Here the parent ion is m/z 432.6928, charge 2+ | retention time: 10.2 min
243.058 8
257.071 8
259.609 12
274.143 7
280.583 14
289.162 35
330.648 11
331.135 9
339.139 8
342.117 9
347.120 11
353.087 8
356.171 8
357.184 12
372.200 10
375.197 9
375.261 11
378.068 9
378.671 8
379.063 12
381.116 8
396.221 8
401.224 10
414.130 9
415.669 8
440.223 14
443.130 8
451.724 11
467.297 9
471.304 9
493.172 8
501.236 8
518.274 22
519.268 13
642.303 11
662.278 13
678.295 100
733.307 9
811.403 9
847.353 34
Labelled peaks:
| m/z | ion |
|---|---|
| 289.162 | y3 |
| 518.274 | y5 |
| 678.295 | y6 |
| 347.120 | b2 |
| 372.200 | y4-H2O |
| 501.236 | y5-NH3 |
| 330.648 | y6-H2O++ |
| 331.135 | y6-NH3++ |
Rank 1: WC(cam)QTGGR [probable, 85%]; else anything else [outside chance, 15%]
Explained intensity: 38%; Source protein: Pentapeptide repeat protein (CCNA_02342, A0A0H3CBU5); Position in protein: 259-265; Organism: Caulobacter vibrioides

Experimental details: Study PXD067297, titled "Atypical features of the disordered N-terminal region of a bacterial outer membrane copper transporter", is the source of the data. Sample from Caulobacter vibrioides NA1000. Conditions of this sample: strain: NA1000; medium: PYE. Proteins were cut into peptides with trypsin. Instrument used: timsTOF Pro.